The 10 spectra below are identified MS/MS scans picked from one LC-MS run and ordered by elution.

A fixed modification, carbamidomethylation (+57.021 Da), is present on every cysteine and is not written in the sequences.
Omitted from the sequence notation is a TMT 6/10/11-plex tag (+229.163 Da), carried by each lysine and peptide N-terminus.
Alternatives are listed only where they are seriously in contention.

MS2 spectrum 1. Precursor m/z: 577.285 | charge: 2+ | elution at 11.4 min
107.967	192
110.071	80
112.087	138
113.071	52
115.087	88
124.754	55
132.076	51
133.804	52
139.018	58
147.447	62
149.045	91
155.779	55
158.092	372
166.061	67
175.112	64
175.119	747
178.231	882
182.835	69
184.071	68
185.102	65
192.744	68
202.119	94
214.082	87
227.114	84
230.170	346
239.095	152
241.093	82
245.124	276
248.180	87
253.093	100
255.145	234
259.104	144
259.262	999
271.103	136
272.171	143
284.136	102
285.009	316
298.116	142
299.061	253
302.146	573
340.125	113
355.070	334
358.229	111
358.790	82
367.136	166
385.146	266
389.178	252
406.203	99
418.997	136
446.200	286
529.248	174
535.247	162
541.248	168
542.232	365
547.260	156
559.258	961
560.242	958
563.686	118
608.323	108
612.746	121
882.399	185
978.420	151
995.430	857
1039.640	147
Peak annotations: 175.119 y1 | 158.092 y1-NH3 | 230.170 whole tag | 255.145 y2-NH3 | 882.399 b5 | 272.171 y2 | 112.087 immonium R-NH3 | 358.229 b1 | 608.323 b3
ID: QYSCNPR, 85%

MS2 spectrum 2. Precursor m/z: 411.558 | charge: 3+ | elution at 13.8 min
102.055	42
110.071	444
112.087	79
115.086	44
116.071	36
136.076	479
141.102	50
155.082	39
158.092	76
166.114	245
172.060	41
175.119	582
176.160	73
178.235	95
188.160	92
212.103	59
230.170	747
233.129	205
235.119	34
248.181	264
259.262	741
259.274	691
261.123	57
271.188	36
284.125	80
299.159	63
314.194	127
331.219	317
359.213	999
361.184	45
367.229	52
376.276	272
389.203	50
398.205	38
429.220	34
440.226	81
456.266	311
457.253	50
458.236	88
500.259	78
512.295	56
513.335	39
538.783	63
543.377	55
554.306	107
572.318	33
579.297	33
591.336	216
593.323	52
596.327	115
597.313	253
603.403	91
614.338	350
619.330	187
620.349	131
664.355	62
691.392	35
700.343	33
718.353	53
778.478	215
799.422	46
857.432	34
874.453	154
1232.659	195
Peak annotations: 359.213 b1 | 230.170 whole tag | 175.119 y1 | 136.076 immonium Y | 614.338 y5 | 331.219 y2 | 456.266 b2 | 597.313 y5-NH3 | 166.114 y2++ | 591.336 a3 | 233.129 int. PY-CO | 1232.659 precursor | 619.330 b3 | 874.453 y7 | 314.194 y2-NH3 | 596.327 y5-H2O | 440.226 int. PADR | 284.125 int. PAD | 112.087 immonium R-NH3 | 500.259 y4-NH3 | 158.092 y1-NH3 | 299.159 y5-NH3++ | 261.123 int. PY | 389.203 y6++ | 102.055 immonium E | 429.220 y3-NH3 | 857.432 y7-NH3 | 700.343 int. PYPADR
ID: EPYPADRR, 99%

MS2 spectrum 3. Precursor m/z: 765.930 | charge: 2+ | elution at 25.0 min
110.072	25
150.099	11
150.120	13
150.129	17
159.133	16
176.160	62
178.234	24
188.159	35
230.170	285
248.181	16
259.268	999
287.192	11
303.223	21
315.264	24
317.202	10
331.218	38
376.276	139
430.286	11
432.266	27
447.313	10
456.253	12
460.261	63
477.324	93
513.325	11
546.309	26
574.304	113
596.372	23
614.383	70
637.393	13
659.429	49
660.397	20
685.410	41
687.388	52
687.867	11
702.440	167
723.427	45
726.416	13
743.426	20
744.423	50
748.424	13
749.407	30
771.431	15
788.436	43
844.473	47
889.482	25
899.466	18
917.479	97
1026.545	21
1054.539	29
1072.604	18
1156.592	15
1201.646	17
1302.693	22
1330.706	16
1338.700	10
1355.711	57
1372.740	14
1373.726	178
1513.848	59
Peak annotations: 230.170 whole tag | 376.276 y1 | 574.304 b3 | 917.479 b6 | 477.324 y2 | 614.383 y3 | 460.261 b2 | 687.388 b4 | 844.473 y5 | 788.436 b5 | 331.218 b1 | 1054.539 b7 | 432.266 a2 | 546.309 a3 | 110.072 immonium H | 889.482 a6 | 596.372 y3-H2O | 1026.545 a7 | 303.223 a1 | 743.426 y4 | 899.466 b6-H2O
ID: TENITEHTK, 99%

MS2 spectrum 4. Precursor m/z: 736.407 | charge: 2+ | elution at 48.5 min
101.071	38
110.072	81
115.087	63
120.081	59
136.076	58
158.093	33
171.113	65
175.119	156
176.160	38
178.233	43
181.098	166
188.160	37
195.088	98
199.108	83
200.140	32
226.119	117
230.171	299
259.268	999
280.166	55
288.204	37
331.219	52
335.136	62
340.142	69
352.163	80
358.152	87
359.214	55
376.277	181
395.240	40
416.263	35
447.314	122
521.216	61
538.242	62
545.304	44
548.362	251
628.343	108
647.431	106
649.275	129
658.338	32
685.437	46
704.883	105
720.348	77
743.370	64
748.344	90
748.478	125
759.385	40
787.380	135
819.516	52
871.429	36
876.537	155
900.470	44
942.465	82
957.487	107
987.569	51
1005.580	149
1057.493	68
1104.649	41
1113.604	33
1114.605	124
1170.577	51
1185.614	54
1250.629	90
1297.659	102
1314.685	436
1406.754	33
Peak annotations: 230.171 whole tag | 175.119 y1 | 787.380 b6 | 957.487 b8 | 359.214 b1 | 331.219 a1 | 685.437 y6 | 900.470 b7 | 759.385 a6 | 101.071 immonium Q | 288.204 y2 | 158.093 y1-NH3 | 1113.604 y11 | 658.338 b5
ID: EGQGGELGINIR, 90%

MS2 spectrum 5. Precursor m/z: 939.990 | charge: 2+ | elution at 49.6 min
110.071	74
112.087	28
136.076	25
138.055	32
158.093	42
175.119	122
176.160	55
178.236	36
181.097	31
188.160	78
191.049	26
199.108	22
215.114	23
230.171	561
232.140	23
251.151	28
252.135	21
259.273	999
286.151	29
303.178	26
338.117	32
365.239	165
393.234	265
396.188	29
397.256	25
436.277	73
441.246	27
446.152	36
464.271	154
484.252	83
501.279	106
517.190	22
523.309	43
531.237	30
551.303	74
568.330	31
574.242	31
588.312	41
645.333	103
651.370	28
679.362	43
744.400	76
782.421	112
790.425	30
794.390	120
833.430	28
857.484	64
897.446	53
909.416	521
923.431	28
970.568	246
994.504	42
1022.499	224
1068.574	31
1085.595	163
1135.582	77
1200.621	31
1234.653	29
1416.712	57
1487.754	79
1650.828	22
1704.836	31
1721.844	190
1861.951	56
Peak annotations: 230.171 whole tag | 909.416 b6 | 393.234 b1 | 970.568 y10 | 1022.499 b7 | 365.239 a1 | 1085.595 y11 | 464.271 b2 | 175.119 y1 | 794.390 b5 | 501.279 y5 | 645.333 y7 | 484.252 y5-NH3 | 1135.582 b8 | 744.400 y8 | 551.303 b3 | 436.277 a2 | 857.484 y9 | 523.309 a3 | 679.362 b4 | 158.093 y1-NH3 | 994.504 a7 | 588.312 y6 | 446.152 int. SQDD | 181.097 int. PT-H2O | 1200.621 y12 | 1068.574 y11-NH3 | 1234.653 b9 | 286.151 y3-NH3 | 651.370 a4 | 112.087 immonium R-NH3 | 303.178 y3 | 136.076 immonium Y | 215.114 y2-NH3 | 232.140 y2 | 199.108 int. PT
ID: YASQDDIIVGSPTAGR, 99%

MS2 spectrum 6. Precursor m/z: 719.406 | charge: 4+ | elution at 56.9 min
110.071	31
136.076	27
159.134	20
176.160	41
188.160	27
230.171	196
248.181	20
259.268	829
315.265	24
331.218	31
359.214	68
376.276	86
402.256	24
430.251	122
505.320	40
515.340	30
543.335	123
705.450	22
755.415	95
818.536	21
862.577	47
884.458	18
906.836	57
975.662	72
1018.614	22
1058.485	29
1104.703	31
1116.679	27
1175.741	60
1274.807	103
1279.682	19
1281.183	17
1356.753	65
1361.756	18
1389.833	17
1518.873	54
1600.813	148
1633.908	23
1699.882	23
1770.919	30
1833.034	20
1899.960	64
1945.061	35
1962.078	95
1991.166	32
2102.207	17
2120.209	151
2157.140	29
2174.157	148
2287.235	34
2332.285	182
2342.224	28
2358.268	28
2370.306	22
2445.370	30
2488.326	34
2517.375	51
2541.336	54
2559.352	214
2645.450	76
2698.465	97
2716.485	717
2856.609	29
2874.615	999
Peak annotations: 2874.615 precursor | 230.171 whole tag | 2332.285 y14 | 2120.209 y12 | 1600.813 b10 | 543.335 b3 | 430.251 b2 | 1274.807 y7 | 755.415 b5 | 376.276 y1 | 975.662 y4 | 359.214 b1 | 1356.753 b8 | 1899.960 b13 | 1175.741 y6 | 1518.873 y9 | 862.577 y3 | 505.320 y2 | 1991.166 y11 | 331.218 a1 | 1104.703 y5 | 2445.370 y15 | 515.340 a3 | 1770.919 b12 | 402.256 a2 | 1699.882 b11 | 1633.908 y10 | 2370.306 b15 | 884.458 b6 | 2102.207 y12-H2O | 1389.833 y8
ID: EALPDEKDEDVAEIKEK, 99%

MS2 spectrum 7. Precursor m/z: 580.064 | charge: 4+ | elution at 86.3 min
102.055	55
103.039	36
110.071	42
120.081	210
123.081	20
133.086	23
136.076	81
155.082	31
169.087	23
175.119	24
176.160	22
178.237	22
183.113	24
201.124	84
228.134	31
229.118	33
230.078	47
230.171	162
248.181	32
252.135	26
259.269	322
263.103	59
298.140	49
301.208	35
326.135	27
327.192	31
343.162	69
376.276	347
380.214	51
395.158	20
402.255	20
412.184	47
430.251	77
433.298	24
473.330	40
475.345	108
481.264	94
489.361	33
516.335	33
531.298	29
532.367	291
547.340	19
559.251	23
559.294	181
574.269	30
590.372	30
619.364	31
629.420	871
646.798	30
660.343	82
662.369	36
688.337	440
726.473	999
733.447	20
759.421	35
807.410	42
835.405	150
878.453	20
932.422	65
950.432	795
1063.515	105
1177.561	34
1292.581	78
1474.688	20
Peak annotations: 726.473 y5 | 629.420 y4 | 950.432 b6 | 688.337 b4 | 376.276 y1 | 532.367 y3 | 120.081 immonium F | 559.294 b3 | 230.171 whole tag | 835.405 b5 | 475.345 y2 | 1063.515 b7 | 201.124 int. LS | 660.343 a4 | 1292.581 b9 | 430.251 b2 | 343.162 int. DLN | 932.422 b6-H2O | 263.103 int. FD | 102.055 immonium E | 230.078 int. ND | 807.410 a5 | 301.208 b1 | 1177.561 b8 | 229.118 int. DL | 155.082 int. PG | 228.134 int. LN | 531.298 a3 | 252.135 int. PPG | 183.113 int. LS-H2O | 402.255 a2 | 1474.688 b11-H2O
ID: AEEEFDLNDLSVPPGVK, 99%

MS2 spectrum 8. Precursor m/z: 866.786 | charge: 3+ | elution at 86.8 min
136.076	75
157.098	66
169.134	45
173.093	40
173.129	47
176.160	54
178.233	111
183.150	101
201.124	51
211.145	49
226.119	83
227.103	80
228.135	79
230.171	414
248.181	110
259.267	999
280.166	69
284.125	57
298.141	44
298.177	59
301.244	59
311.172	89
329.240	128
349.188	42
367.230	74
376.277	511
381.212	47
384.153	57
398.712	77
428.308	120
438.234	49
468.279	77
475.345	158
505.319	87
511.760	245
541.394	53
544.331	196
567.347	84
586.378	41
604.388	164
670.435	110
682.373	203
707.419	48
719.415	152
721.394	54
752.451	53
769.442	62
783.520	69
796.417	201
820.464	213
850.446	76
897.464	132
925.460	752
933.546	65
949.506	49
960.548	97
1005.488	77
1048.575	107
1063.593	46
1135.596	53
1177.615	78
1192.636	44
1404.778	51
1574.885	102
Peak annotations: 376.277 y1 | 230.171 whole tag | 820.464 y5 | 604.388 y3 | 475.345 y2 | 719.415 y4 | 1048.575 y7 | 567.347 b3 | 1177.615 y8 | 468.279 b2 | 367.230 b1 | 280.166 int. PLS-H2O | 933.546 y6 | 298.177 int. PLS | 586.378 y3-H2O
ID: HTVNNEPLSSLEDLTDEVK, 90%
Looks chimeric with: VVIELVESEEK [z=2] - 428.308 b2 | 505.319 y2 | 541.394 b3 | 670.435 b4 | 721.394 y4 | 783.520 b5 | 949.506 y6

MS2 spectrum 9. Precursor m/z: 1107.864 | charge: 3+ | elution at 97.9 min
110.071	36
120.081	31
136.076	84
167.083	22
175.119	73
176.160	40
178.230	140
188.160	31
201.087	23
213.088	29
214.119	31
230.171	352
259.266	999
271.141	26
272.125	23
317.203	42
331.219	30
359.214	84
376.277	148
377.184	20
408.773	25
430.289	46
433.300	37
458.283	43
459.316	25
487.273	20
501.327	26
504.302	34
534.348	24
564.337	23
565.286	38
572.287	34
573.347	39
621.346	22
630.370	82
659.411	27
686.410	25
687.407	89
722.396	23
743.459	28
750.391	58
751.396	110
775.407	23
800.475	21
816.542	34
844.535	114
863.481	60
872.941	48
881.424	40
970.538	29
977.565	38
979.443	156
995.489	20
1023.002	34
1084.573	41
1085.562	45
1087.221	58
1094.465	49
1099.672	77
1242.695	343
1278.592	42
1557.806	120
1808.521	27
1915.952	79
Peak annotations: 230.171 whole tag | 979.443 y7 | 844.535 b4 | 136.076 immonium Y | 359.214 b1 | 175.119 y1 | 1094.465 y8 | 1278.592 y10 | 816.542 a4 | 572.287 y4 | 120.081 immonium F | 331.219 a1 | 564.337 b6++ | 487.273 b3
ID: EAGKPWNEADADTAEAIDFMEYYAR, 90%

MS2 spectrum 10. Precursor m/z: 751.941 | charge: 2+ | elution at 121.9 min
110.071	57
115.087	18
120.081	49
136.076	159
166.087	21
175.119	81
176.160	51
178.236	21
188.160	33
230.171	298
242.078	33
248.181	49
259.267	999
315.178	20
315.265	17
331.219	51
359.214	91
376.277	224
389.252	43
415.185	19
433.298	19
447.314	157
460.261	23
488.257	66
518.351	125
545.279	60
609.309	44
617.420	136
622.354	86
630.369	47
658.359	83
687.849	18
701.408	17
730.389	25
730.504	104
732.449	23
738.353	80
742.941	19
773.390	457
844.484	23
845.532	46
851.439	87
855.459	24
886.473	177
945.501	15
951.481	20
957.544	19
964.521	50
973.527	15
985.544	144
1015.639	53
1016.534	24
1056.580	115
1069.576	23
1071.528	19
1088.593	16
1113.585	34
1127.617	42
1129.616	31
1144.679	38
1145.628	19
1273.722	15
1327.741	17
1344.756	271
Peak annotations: 773.390 b5 | 230.171 whole tag | 376.277 y1 | 886.473 b6 | 447.314 y2 | 985.544 b7 | 617.420 y4 | 518.351 y3 | 1056.580 b8 | 730.504 y5 | 359.214 b1 | 658.359 b4 | 488.257 b2 | 545.279 b3 | 1015.639 y8 | 331.219 a1 | 630.369 a4 | 845.532 y6 | 1127.617 b9 | 1144.679 y9 | 460.261 a2 | 415.185 int. EGLD | 957.544 a7 | 742.941 precursor-H2O++
ID: EEGLDIVAAK, 90%

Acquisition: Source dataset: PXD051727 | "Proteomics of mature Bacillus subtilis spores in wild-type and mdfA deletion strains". The biological material was derived from Bacillus subtilis PY79. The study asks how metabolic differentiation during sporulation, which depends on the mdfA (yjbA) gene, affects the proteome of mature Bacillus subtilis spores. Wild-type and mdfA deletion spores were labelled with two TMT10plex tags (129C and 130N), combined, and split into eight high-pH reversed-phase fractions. Sample conditions: strain: PY79; material: mature spores; extract: high pH reversed-phase peptide fraction; fraction: 2. The peptides come from proteins digested with trypsin. Instrument: Orbitrap Fusion.